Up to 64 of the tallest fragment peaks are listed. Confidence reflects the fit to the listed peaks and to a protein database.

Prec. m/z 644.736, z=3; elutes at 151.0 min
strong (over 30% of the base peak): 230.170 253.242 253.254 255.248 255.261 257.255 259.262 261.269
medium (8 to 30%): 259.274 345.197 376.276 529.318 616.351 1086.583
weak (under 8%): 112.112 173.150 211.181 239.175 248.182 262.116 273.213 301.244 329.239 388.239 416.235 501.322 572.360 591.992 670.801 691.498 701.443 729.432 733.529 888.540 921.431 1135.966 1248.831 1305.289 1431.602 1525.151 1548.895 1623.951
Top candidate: (tmt)-DALSIIEDIK(tmt)K(tmt), 0.99
Modified residues: a TMT 6/10/11-plex tag on the N-terminus, a TMT 6/10/11-plex tag on K10 and a TMT 6/10/11-plex tag on K11 | Monoisotopic mass: 1931.1912 Da | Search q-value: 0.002 | Protein match: Transcription elongation factor SPT6 (MGAL_10B072936, A0A8B6C585) | Organism: Mytilus galloprovincialis | Observed mass: 1931.186 Da | Order not shown by the fragments: I6-D8
What each peak is:
230.170 intact tag
616.351 b4
345.197 b1
529.318 b3
1086.583 b8
376.276 y1
416.235 b2
388.239 a2
729.432 b5
701.443 a5
501.322 a3
733.529 y2

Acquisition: Species of origin: Mytilus galloprovincialis. Experimental condition: material: oocytes; multiplexed conditions: seawater control, DMSO 1.5 M, ethylene glycol 1.5 M, each cryoprotectant with flash freezing or monitored slow freezing; fraction: 5. Digestion was done with trypsin. The instrument in this experiment was LTQ Orbitrap Elite.